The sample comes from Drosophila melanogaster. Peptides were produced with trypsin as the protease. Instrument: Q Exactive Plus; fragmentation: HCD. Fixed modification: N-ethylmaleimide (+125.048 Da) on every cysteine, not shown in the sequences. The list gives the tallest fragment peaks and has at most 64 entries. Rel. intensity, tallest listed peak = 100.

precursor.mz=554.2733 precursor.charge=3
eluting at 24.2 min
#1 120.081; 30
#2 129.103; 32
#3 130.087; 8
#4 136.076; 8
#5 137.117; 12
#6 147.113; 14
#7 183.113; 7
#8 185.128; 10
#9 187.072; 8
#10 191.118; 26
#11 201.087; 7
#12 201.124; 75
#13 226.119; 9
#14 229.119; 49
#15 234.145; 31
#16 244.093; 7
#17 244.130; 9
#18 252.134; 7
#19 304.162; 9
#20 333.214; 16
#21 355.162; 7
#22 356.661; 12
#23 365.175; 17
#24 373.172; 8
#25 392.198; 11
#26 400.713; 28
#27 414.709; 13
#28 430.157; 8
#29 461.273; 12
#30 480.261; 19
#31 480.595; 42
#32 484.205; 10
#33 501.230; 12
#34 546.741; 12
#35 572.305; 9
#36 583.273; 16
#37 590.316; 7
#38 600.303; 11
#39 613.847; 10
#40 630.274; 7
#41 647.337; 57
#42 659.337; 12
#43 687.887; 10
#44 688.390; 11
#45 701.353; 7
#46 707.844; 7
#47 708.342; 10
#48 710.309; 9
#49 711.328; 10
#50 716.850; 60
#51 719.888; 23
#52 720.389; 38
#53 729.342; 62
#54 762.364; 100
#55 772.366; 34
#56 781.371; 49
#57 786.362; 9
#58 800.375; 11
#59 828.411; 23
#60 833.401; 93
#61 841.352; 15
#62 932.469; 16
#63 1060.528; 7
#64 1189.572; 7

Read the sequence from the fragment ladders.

Converting the precursor at m/z 554.2733 (3+) to neutral mass gives 1659.798 Da.

y-ion ladder, read starting at the C-terminus, from H2O plus a proton (19.018):
y1 147.113: +128.095 = K
y2 234.145: +87.032 = S
y3 333.214: +99.069 = V
y4 461.273: +128.059 = Q
y5 590.316: +129.043 = E
y6 647.337: +57.021 = G
y7 762.364: +115.027 = perhaps D
y8 833.401: +71.037 = A
y9 932.469: +99.068 = V
y10 1060.528: +128.059 = Q
y11 1189.572: +129.044 = E
The gap from the last y ion to the whole peptide (MH+) is 471.23, which corresponds to a gap that this step does not resolve

The b ions, taken from the N-terminus, build up from a proton (1.007):
b2 229.119: +228.112 = possibly D + L/I, or E + V, or M + P
b(n) 729.342: +500.223 = a gap that this step does not resolve
b(n) 828.411: +99.069 = V

The complement of y 1189.572 lies 243.12 from b 229.119: possibly D + K, or R + S

These singly charged ions give only part of the sequence: [228.112][243.12]EQVA[115.027]GEQVSK.

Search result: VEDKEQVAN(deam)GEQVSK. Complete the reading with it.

228.112 Da is VE, whose residues add up to 228.111.
243.12 Da is DK, whose residues add up to 243.122.
115.027 Da is N(deam), whose residues add up to 115.027.
Whole peptide: calculated 1659.795 Da, measured 1659.798.

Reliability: high
Fragment ions: {"y1-18": 129.10, "y1-17": 130.09, "y1": 147.11, "int AN(deam)": 187.07, "a2": 201.12, "b2": 229.12, "y2": 234.15, "int AN(deam)G": 244.09, "int DK": 244.13, "y3": 333.21, "b6-17^2": 356.66, "b6^2": 365.18, "y7-17^2": 373.17, "b7^2": 414.71, "int N(deam)GEQ": 430.16, "y4": 461.27, "int DKEQ": 501.23, "y5-18": 572.31, "b5-18": 583.27, "y5": 590.32, "y6": 647.34, "y12^2": 659.34, "y13-18^2": 707.84, "y13-17^2": 708.34, "b6-18": 711.33, "y13^2": 716.85, "b6": 729.34, "y7": 762.36, "y14-18^2": 772.37, "y14^2": 781.37, "b7": 828.41, "y8": 833.40, "y9": 932.47, "y10": 1060.53, "y11": 1189.57}